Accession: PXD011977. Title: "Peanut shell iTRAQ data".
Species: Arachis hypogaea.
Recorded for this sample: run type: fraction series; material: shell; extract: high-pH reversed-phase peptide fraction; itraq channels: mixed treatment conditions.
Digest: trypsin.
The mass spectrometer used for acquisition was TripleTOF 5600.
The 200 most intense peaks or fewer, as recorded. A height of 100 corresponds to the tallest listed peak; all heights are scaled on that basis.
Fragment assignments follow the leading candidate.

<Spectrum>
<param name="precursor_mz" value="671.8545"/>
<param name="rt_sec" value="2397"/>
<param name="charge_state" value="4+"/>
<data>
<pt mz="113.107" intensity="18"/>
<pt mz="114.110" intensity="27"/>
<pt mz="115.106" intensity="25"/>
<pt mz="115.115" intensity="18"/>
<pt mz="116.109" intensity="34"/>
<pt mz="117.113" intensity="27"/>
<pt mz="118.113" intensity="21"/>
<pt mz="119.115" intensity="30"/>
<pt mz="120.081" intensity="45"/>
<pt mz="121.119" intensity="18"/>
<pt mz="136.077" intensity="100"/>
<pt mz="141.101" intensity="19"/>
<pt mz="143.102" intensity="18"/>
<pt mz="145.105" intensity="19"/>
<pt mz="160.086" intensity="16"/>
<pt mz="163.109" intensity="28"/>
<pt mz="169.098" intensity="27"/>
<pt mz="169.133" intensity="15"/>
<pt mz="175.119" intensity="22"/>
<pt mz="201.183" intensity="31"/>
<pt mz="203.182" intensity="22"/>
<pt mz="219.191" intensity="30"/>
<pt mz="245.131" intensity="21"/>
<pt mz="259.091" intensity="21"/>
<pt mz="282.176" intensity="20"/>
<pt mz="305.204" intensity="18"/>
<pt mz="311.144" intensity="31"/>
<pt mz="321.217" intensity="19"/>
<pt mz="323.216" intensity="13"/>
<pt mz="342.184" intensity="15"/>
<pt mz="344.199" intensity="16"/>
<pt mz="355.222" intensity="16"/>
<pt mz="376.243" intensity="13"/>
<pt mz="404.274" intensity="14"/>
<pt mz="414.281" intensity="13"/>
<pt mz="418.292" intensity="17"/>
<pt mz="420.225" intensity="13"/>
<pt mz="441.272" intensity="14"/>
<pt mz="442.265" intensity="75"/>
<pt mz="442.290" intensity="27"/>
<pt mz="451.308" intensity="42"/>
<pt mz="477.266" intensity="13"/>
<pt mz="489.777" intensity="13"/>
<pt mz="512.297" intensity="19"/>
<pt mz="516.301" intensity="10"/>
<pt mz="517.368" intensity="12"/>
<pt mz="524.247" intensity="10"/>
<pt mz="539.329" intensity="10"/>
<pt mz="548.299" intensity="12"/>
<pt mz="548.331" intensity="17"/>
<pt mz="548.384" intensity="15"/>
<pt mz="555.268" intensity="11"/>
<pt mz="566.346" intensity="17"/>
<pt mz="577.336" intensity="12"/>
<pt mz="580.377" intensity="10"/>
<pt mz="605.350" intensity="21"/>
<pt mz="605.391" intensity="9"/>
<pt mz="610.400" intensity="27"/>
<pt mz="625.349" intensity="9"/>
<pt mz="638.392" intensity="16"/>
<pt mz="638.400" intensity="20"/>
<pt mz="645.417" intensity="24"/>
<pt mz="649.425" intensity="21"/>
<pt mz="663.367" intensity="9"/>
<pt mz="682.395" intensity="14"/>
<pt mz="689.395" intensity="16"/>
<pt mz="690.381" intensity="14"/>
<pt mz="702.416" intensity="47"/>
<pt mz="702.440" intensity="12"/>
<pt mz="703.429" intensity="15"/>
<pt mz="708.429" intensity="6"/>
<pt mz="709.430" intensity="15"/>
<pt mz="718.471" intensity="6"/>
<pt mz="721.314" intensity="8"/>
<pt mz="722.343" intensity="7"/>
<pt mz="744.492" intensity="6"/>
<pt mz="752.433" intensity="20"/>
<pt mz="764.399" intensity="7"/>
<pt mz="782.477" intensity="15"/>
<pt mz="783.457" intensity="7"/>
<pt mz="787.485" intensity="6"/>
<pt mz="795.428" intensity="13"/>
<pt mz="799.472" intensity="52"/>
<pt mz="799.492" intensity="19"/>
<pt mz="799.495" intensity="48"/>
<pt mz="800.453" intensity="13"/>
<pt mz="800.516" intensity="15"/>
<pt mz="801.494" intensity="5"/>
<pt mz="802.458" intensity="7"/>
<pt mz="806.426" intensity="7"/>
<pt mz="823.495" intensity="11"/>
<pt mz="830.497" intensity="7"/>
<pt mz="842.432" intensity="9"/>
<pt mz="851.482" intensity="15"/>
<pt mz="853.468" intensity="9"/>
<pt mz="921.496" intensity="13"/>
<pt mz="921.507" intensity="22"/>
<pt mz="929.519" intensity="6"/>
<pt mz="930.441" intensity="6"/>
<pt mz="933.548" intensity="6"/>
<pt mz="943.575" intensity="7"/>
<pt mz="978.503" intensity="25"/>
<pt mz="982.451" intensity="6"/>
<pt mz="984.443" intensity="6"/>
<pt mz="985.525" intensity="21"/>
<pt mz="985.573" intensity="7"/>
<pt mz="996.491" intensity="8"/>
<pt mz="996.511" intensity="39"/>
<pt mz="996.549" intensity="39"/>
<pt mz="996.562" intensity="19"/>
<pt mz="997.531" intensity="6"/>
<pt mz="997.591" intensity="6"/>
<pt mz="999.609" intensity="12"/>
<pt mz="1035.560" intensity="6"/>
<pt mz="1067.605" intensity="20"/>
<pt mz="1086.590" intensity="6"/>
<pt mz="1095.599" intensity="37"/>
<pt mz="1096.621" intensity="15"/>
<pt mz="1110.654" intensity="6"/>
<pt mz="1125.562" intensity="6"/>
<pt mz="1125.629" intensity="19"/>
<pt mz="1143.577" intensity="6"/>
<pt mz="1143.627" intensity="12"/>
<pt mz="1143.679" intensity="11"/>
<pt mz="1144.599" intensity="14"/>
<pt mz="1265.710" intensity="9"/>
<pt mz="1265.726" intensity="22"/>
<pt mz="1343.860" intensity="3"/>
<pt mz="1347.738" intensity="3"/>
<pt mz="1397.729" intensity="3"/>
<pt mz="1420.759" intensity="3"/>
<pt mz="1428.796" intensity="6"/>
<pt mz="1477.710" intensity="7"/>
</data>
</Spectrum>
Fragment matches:
| m/z | ion |
|---|---|
| 175.119 | y1 |
| 605.391 | y5 |
| 702.440 | y6 |
| 799.492 | y7 |
| 985.525 | y9 |
| 1086.590 | y10 |
| 1143.627 | y11 |
| 795.428 | y15^2 |
| 442.265 | b1 |
| 539.329 | b2 |
| 638.392 | b3 |
| 709.430 | b4 |
| 355.222 | b4^2 |
| 996.549 | b7 |
| 1095.599 | b8 |
| 548.299 | b8^2 |
| 1265.710 | b10 |
| 1428.796 | b11 |
| 441.272 | y4-NH3 |
| 782.477 | y7-NH3 |
| 1125.629 | y11-H2O |
| 921.507 | b6-H2O |
| 978.503 | b7-H2O |
| 489.777 | b7-H2O^2 |
| 414.281 | a1 |
| 610.400 | a3 |
| 1067.605 | a8 |
| 342.184 | int. PPF |
| 344.199 | int. PFV |
| 136.077 | immonium Y |
| 113.107 | reporter |
| 114.110 | reporter |
| 115.106 | reporter |
| 115.115 | reporter |
| 116.109 | reporter |
| 117.113 | reporter |
| 118.113 | reporter |
| 119.115 | reporter |
| 121.119 | reporter |
| 1096.621 | b8+i |
Interpretation: [iTRAQ8plex]-HPVAETGVIGYIGTGEPPFVALR
Reliability: 0.99
Alternative assignments: n/a
Molecular formula: C117[13C]7H194N31[15N]O34
Monoisotopic mass: 2683.4640 Da
Bond coverage: 15 of 22
Observed mass: 2683.389 Da
Residues whose order the peaks leave open: E5-G7, I9-G10, G15-E16, F19-L22